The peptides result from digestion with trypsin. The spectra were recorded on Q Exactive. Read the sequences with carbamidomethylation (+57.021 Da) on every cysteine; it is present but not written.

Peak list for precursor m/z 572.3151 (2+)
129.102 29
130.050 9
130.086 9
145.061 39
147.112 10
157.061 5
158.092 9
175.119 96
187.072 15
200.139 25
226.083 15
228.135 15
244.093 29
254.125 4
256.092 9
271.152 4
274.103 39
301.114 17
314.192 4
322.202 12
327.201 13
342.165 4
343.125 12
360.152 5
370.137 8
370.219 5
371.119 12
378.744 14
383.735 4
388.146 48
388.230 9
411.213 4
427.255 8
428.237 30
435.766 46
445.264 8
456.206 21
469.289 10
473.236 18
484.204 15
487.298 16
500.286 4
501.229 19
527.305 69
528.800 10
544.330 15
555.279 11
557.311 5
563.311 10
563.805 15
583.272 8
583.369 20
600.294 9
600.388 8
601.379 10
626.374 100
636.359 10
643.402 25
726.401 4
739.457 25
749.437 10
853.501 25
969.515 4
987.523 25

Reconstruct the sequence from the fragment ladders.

A neutral mass of 1142.616 Da follows from the precursor at m/z 572.3151 with charge 2+.

y ladder as read from the C-terminus, with water plus a proton (19.018) as the base:
y1 175.119: +156.101 = R
y3 445.264: +270.145 = possibly N + R (order not shown)
y4 544.330: +99.066 = V
y5 643.402: +99.072 = V
MH+ exceeds the last y ion by 500.22, corresponding to an unassigned stretch

The b ions, taken from the N-terminus, build up from a proton (1.007):
b2 145.061: +144.054 = possibly G + S (order not shown)
b3 274.103: +129.042 = E
b4 388.146: +114.043 = N
b5 501.229: +113.083 = L/I
b6 600.294: +99.065 = V
b(n) 969.515: +369.221 = an unassigned stretch
(MH+ - H2O) less the final b ion: 156.10 = R

Sequence with mass gaps: [144.054 Da]ENLVV[270.145 Da]R. L stands for leucine or isoleucine, which have the same mass.

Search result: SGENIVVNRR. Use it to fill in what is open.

144.054: SG, 144.053 by calculation
270.145: NR, 270.144 by calculation
Calculated mass 1142.616 Da; observed 1142.616 Da.

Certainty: 99%
What each peak is:
175.119 y1 +R
445.264 y3 +NR
544.330 y4 +V
643.402 y5 +V
322.202 y5++
378.744 y6++ +I
435.766 y7++ +N
500.286 y8++ +E
528.800 y9++ +G
145.061 b2 +SG
274.103 b3 +E
388.146 b4 +N
501.229 b5 +I
600.294 b6 +V
969.515 b9 +VNR
158.092 y1-NH3
314.192 y2-NH3
428.237 y3-NH3
527.305 y4-NH3
626.374 y5-NH3
739.457 y6-NH3
853.501 y7-NH3
427.255 y7-NH3++
256.092 b3-H2O
370.137 b4-H2O
371.119 b4-NH3
484.204 b5-NH3
583.272 b6-NH3
360.152 a4
473.236 a5
563.311 p-H2O++
563.805 p-NH3++
187.072 internal-GE
200.139 internal-NI-CO
226.083 internal-EN-H2O
228.135 internal-NI
244.093 internal-EN
271.152 internal-NR
301.114 internal-GEN
327.201 internal-NIV
370.219 internal-VNR
469.289 internal-VVNR